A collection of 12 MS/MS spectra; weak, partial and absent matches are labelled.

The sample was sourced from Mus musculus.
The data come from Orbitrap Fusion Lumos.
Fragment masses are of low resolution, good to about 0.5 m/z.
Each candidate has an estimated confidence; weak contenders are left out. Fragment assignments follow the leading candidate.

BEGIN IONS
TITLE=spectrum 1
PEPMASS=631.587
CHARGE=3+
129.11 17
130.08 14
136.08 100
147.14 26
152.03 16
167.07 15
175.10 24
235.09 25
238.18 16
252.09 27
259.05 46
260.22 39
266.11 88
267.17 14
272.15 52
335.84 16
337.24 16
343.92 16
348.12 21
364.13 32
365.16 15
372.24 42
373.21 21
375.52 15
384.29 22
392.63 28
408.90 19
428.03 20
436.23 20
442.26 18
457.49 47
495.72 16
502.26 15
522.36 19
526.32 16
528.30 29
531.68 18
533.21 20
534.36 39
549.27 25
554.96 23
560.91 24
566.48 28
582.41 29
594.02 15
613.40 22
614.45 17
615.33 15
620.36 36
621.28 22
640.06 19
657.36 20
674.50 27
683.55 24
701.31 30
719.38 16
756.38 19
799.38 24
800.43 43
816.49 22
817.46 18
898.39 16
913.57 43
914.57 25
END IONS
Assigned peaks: -
Putative IDs: no reliable match

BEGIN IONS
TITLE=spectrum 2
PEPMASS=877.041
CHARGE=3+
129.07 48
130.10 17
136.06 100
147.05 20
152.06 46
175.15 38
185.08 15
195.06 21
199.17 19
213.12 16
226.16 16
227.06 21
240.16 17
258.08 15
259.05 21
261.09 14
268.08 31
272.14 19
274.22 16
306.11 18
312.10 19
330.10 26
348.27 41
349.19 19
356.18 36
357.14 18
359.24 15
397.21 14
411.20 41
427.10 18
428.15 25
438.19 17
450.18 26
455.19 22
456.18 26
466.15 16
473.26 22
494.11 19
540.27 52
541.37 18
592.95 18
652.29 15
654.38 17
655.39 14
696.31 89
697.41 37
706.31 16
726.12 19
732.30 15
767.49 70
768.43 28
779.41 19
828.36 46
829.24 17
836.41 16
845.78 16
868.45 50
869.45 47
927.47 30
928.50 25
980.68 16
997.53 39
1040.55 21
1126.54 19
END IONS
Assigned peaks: 175.15 (y1+ +R) | 274.22 (y2+ +V) | 411.20 (y3+ +H) | 540.27 (y4+ +E) | 696.31 (y6+ +GV) | 767.49 (y7+ +A) | 868.45 (y8+ +T) | 997.53 (y9+ +E) | 1126.54 (y10+ +E) | 473.26 (b4+) | 828.36 (b7+ +PEE) | 927.47 (b8+ +V) | 1040.55 (b9+ +L) | 455.19 (b4-H2O+) | 456.18 (b4-NH3+) | 541.37 (y4+ isotope) | 697.41 (y6+ isotope) | 768.43 (y7+ isotope) | 829.24 (b7+ isotope)
Putative IDs: {"KSEQPEEVLS[+79.9663]S[+79.9663]EEETAGVEHVR": "99%"}

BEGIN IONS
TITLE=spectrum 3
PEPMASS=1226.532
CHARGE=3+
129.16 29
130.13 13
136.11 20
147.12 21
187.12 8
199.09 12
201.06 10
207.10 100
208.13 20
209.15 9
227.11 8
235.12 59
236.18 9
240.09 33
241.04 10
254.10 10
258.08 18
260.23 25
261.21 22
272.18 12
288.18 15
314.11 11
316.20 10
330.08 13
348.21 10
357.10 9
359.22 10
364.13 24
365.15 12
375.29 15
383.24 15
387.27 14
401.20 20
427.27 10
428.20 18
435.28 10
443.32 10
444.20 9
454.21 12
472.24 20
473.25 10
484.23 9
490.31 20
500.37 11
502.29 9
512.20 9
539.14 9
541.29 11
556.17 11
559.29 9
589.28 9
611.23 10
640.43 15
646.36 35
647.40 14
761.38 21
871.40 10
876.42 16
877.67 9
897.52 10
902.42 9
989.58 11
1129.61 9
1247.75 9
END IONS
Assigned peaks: -
Putative IDs: not identified

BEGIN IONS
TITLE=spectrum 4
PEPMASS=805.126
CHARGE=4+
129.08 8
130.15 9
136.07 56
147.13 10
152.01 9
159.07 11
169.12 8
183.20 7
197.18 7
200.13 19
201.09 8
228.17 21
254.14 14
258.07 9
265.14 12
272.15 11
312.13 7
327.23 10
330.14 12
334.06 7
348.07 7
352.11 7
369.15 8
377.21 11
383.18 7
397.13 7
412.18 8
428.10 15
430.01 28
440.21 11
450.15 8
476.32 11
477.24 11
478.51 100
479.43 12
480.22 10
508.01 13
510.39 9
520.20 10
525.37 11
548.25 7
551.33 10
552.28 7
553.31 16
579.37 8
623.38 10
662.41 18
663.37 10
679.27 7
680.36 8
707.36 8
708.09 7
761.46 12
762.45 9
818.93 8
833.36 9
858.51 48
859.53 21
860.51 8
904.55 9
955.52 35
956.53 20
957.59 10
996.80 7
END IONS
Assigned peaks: -
Putative IDs: unassigned

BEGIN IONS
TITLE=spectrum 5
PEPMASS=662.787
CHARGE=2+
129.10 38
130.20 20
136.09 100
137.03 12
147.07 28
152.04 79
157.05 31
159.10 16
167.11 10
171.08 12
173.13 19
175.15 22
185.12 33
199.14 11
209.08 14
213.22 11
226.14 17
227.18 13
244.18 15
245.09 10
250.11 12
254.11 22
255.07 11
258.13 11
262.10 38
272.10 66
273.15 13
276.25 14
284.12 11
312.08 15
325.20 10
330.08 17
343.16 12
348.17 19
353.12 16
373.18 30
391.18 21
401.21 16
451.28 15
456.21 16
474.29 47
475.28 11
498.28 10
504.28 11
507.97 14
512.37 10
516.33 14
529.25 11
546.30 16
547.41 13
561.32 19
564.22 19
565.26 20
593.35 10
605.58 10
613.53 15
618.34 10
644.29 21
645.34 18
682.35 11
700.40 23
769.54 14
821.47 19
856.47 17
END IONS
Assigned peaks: 147.07 (y1+ +K) | 276.25 (y2+ +E) | 474.29 (y4+ +PT) | 700.40 (y6+ +PE) | 185.12 (b2+ +SP) | 272.10 (b3+ +S) | 129.10 (y1-H2O+) | 258.13 (y2-H2O+) | 682.35 (y6-H2O+) | 856.47 (y8-H3PO4+) | 167.11 (b2-H2O+) | 254.11 (b3-H2O+) | 353.12 (b4-H2O+) | 157.05 (a2+) | 244.18 (a3+) | 475.28 (y4+ isotope)
Putative IDs: {"SPSVSS[+79.9663]PEPTEK": "85%", "SPSVS[+79.9663]SPEPTEK": "10%"}
The fragments leave the site open.

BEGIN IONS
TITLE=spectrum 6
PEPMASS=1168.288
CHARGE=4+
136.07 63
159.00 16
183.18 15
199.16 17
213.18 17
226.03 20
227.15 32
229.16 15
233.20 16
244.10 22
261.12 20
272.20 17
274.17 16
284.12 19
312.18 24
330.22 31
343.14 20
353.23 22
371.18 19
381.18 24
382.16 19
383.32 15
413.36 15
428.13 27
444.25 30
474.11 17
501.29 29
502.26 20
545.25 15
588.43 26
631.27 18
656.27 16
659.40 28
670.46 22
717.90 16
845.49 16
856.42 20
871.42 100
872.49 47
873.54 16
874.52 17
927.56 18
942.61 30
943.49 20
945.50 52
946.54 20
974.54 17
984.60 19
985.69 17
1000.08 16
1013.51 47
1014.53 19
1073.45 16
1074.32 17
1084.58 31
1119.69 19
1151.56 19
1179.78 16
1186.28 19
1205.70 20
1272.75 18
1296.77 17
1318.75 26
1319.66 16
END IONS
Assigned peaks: -
Putative IDs: no peptide assigned

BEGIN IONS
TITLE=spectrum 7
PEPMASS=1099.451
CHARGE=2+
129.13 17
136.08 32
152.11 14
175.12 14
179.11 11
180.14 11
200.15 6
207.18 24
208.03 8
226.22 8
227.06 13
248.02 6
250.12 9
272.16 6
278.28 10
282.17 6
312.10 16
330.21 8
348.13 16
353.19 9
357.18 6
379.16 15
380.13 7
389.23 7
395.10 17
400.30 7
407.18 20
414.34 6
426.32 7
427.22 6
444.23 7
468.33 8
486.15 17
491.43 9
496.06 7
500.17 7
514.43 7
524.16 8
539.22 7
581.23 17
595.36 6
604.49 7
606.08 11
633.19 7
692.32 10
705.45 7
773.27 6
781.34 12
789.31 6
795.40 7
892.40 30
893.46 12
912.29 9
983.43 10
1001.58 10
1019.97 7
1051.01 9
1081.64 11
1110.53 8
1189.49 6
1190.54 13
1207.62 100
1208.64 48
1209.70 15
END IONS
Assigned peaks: -
Putative IDs: no reliable match

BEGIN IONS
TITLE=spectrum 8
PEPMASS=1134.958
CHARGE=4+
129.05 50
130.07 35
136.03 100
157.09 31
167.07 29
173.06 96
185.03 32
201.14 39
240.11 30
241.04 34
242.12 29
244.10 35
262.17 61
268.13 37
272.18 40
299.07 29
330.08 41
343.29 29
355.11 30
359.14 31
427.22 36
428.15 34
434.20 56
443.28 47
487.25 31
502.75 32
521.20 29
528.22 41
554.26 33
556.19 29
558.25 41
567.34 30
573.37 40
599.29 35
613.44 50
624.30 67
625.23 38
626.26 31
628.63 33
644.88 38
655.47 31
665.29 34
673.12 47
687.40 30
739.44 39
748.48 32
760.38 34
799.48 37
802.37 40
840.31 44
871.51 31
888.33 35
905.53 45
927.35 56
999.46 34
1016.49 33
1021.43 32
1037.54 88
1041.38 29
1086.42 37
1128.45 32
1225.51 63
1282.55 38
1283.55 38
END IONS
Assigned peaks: -
Putative IDs: unidentified

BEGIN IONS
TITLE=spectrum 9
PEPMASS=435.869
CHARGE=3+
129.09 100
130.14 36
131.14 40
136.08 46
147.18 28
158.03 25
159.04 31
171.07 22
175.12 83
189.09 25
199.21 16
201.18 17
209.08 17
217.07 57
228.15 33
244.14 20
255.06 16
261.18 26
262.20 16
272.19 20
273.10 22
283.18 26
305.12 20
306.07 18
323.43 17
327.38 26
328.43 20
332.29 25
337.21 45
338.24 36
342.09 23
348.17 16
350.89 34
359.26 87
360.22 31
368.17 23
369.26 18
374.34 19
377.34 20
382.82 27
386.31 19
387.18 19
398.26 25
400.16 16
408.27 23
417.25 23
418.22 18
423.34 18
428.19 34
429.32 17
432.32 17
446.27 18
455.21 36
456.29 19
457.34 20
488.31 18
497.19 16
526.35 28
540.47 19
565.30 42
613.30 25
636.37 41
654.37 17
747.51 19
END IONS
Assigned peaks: 175.12 (y1+ +R) | 359.26 (y3+ +PS) | 526.35 (y4+ +S[+79.9663]) | 332.29 (y5++ +H) | 244.14 (y2-H2O+) | 428.19 (y4-H3PO4+) | 360.22 (y3+ isotope)
Putative IDs: {"KSEVQAHS[+79.9663]PSR": "98%"}

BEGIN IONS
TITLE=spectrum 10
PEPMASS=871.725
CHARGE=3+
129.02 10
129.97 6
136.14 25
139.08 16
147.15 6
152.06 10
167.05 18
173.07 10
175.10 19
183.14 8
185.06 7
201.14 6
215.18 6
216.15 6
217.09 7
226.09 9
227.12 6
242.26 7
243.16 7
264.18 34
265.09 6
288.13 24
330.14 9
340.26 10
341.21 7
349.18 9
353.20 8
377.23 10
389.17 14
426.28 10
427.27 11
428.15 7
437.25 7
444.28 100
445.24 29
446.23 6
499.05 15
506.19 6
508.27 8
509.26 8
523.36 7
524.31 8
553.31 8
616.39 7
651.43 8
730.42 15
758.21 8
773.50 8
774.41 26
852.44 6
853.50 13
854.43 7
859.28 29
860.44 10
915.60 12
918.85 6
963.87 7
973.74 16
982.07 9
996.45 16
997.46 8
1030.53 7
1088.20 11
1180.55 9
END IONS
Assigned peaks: -
Putative IDs: no reliable match

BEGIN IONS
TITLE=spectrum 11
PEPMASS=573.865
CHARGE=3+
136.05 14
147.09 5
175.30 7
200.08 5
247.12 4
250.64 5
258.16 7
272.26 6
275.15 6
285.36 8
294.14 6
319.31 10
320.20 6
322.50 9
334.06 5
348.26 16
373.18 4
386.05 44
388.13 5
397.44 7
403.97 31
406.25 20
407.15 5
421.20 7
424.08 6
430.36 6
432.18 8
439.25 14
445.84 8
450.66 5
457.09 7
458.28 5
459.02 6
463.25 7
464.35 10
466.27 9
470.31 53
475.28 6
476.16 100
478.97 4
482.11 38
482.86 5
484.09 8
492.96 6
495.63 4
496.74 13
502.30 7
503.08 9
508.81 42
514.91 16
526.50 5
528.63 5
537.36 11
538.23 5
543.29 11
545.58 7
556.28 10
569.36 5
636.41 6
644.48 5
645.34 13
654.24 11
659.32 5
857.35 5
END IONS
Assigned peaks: 175.30 (y1+ +R) | 406.25 (y4+ +SGS) | 543.29 (y5+ +H) | 644.48 (y6+ +T) | 645.34 (y11++) | 275.15 (b2+ +HH) | 439.25 (b10+++) | 857.35 (y9-H3PO4+) | 250.64 (b4-H3PO4++) | 247.12 (a2+) | 319.31 (y3+ or y9+++) | 407.15 (y4+ isotope)
Putative IDs: {"HHRS[+79.9663]S[+79.9663]S[+79.9663]GSTHSGSR": "40%", "HHRS[+79.9663]S[+79.9663]SGS[+79.9663]THSGSR": "30%", "HHRS[+79.9663]SS[+79.9663]GS[+79.9663]THSGSR": "10%", "HHRSS[+79.9663]S[+79.9663]GS[+79.9663]THSGSR": "5%", "other": "15%"}
The fragments leave the site open.

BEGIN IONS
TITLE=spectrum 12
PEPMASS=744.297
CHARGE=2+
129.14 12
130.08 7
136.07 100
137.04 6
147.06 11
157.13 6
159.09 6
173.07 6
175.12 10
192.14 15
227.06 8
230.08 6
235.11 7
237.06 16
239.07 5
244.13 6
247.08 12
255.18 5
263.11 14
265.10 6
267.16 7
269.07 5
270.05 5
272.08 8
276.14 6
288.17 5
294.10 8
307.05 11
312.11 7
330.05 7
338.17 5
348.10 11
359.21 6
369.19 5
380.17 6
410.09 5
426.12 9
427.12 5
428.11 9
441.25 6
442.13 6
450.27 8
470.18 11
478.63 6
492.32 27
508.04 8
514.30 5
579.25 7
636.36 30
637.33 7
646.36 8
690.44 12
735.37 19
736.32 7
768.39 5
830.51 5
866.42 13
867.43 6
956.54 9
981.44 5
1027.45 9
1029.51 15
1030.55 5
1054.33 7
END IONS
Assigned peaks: 147.06 (y1+ +K) | 294.10 (y2+ +F) | 492.32 (y4+ +PT) | 690.44 (y6+ +PT) | 265.10 (b2+ +YT) | 129.14 (y1-H2O+) | 276.14 (y2-H2O+) | 830.51 (y8-H3PO4+) | 1054.33 (y10-H3PO4+) | 247.08 (b2-H2O+) | 237.06 (a2+) | 735.37 (prec-H2O++)
Putative IDs: {"YTAGS[+79.9663]AS[+79.9663]PTPTFK": "80%", "YT[+79.9663]AGSAS[+79.9663]PTPTFK": "10%", "YTAGS[+79.9663]ASPT[+79.9663]PTFK": "10%"}
The fragments leave the site open.